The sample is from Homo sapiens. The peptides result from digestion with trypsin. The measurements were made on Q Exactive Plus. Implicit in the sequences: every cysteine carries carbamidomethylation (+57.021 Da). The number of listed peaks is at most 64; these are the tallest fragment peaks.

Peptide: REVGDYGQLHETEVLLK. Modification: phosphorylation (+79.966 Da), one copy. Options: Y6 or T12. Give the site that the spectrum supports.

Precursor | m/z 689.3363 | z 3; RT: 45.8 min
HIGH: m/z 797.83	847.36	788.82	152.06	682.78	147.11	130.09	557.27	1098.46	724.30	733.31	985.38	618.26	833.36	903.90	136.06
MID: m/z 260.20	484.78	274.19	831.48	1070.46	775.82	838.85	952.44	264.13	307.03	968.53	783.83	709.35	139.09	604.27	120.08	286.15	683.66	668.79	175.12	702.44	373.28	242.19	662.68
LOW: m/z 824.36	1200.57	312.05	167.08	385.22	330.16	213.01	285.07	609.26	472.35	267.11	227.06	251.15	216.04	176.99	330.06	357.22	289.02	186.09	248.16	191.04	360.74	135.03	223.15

The location is Y6: REVGDY[Phospho]GQLHETEVLLK. Y6 fits b11^2 at 682.78, b8 at 985.38 and b9 at 1098.46; the alternative, T12, fails to.

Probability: 0.99
Interpreted peaks: 147.11 y1 | 260.20 y2 | 373.28 y3 | 472.35 y4 | 702.44 y6 | 831.48 y7 | 968.53 y8 | 484.78 y8^2 | 286.15 b2 | 385.22 b3 | 557.27 b5 | 985.38 b8 | 1098.46 b9 | 618.26 b10^2 | 682.78 b11^2 | 733.31 b12^2 | 797.83 b13^2 | 847.36 b14^2 | 903.90 b15^2 | 130.09 y1-NH3 | 242.19 y2-H2O | 609.26 b10-H2O^2 | 724.30 b12-H2O^2 | 788.82 b13-H2O^2 | 838.85 b14-NH3^2 | 357.22 a3 | 1070.46 a9 | 683.66 precursor-NH3^3 | 186.09 int GQ | 223.15 int LH-CO | 251.15 int LH | 267.11 int HE | 330.16 int TEV | 216.04 imm Y(ph)